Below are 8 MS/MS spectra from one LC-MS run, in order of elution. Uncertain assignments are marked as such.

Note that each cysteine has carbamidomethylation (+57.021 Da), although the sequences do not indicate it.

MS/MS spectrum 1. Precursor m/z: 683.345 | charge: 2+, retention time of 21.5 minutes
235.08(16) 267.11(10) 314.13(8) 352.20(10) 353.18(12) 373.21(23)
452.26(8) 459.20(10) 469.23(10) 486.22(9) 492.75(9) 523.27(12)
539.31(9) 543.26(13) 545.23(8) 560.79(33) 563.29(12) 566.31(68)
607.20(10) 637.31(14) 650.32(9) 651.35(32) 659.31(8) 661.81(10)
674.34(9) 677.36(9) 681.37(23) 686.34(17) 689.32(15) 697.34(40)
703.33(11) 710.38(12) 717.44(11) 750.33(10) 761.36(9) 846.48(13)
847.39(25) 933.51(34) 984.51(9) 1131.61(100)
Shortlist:
#1 SM(ox)PTSEAFRPVK: 90%
Molecular formula: C59H96N16O19S
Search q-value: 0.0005
Interpreted peaks:
717.44  y6
846.48  y7
933.51  y8
1131.61  y10
566.31  y10^2+
235.08  b2
651.35  parent-CH4SO^2+
674.34  parent-H2O^2+
486.22  PTSEA internal

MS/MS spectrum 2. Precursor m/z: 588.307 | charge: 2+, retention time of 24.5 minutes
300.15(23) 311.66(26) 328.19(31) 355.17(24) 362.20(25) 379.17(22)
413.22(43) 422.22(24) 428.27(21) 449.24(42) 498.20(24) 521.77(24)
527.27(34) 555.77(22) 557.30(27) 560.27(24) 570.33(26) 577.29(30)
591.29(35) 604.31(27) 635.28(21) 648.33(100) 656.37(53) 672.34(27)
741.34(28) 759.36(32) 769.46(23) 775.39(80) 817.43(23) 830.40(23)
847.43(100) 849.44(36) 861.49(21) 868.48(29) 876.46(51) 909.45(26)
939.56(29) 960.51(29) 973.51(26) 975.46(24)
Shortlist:
#1 DVIAQAQSGTGK at M+1: 90%
Molecular formula: C48H83N15O19
Interpreted peaks:
362.20  y4
449.24  y5
577.29  y6
648.33  y7
847.43  y9
960.51  y10
328.19  b3
560.27  y6-NH3
759.36  y8-NH3
830.40  y9-NH3

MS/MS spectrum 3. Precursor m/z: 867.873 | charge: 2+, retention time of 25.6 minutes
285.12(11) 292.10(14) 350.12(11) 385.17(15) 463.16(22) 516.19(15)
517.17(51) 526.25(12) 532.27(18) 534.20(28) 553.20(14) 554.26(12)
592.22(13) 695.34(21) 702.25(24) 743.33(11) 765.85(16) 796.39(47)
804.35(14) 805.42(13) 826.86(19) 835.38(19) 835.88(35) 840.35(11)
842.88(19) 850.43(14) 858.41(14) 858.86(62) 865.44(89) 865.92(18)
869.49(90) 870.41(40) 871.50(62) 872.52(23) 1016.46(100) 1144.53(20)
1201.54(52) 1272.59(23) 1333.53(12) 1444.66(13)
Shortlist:
#1 M(ox)GSGNAGQGYTYEEVR: 99%
Molecular formula: C71H107N21O28S
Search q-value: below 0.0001
Interpreted peaks:
532.27  y4
695.34  y5
796.39  y6
1016.46  y8
1144.53  y9
1201.54  y10
1272.59  y11
765.85  y14^2+
292.10  b3
463.16  b5
534.20  b6
285.12  b4-CH4SO
516.19  b6-H2O
517.17  b6-NH3
702.25  b8-NH3
835.88  parent-CH4SO^2+
858.86  parent-H2O^2+

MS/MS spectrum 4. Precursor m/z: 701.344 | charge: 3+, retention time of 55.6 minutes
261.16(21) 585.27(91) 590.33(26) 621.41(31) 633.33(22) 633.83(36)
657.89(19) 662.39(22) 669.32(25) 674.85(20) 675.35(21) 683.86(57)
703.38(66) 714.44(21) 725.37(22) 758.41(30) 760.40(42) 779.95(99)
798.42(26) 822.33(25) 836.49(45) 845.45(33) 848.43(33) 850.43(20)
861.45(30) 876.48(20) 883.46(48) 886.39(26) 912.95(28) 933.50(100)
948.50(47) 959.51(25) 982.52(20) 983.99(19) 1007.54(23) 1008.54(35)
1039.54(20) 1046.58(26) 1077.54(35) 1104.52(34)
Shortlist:
#1 MQSSDSSVYAIGDVATFPVK: 90%
Molecular formula: C92H144N22O32S
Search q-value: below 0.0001
Interpreted peaks:
662.39  y6
876.48  y8
933.50  y9
1046.58  y10
822.33  b8
912.95  y18-H2O^2+

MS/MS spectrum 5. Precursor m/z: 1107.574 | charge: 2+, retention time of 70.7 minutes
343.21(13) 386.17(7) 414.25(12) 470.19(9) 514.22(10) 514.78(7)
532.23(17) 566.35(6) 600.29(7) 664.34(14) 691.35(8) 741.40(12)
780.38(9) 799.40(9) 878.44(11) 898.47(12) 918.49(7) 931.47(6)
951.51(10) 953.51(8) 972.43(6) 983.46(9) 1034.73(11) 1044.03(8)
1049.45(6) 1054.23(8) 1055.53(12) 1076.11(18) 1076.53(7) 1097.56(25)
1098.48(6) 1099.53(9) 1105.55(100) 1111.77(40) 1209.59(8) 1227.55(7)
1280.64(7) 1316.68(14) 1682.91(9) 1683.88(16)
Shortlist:
#1 SASNATPAVVFIDDLDAIAPAR: 60%
Interpreted peaks:
343.21  y3
414.25  y4
1316.68  y12
1682.91  y16
532.23  b6
799.40  b9
898.47  b10

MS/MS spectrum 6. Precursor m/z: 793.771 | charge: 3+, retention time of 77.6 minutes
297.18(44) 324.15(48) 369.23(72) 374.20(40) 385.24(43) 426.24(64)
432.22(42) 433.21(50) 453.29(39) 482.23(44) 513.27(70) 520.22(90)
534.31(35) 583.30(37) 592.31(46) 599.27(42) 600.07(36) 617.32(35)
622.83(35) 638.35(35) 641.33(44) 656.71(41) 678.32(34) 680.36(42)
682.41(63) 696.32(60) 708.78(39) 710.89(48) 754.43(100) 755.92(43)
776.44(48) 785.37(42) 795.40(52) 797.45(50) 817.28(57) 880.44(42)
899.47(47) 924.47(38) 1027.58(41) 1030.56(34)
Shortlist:
#1 AQSVAAADAIPLLQYLIQSGPPR: 90%
Molecular formula: C107H175N29O32
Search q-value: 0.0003
Interpreted peaks:
369.23  y3
426.24  y4
513.27  y5
641.33  y6
754.43  y7
1030.56  y9
785.37  b9
696.32  b8-H2O
880.44  b10-H2O

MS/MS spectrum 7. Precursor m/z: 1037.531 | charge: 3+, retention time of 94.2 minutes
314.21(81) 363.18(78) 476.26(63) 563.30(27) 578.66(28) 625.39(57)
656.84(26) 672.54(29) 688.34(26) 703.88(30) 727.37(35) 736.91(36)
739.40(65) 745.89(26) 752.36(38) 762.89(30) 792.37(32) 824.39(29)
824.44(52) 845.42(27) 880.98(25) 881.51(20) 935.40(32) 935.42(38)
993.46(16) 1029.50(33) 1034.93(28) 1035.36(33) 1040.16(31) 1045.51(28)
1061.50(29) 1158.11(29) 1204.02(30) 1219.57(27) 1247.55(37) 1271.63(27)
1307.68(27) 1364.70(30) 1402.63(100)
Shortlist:
#1 VLQLDPDNVEALVALGIMDLQANDSIGMR: 90%
Molecular formula: C133H224N36O45S2
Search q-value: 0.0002
Interpreted peaks:
363.18  y3
476.26  y4
563.30  y5
792.37  y7
1219.57  y11
1271.63  y24^2+
1307.68  b12

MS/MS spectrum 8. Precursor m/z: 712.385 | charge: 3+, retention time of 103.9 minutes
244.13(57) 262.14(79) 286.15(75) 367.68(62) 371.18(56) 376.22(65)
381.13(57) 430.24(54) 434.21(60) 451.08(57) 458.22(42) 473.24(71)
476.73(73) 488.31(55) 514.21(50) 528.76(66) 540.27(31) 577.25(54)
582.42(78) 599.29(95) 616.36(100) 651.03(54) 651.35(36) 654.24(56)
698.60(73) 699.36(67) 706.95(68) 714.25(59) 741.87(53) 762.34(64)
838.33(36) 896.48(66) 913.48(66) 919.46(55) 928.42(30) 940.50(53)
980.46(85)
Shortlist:
#1 FAPDLSWYVDVILQLIDK: 60%
Interpreted peaks:
262.14  y2
488.31  y4
616.36  y5
980.46  b8
244.13  y2-H2O

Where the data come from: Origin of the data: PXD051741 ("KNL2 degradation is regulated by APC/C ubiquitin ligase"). Organism(s): Arabidopsis thaliana. Recorded for this sample: extract: IgG bead affinity purification, in-gel tryptic digest. Proteins were cut into peptides with trypsin. Instrument for these spectra: maXis.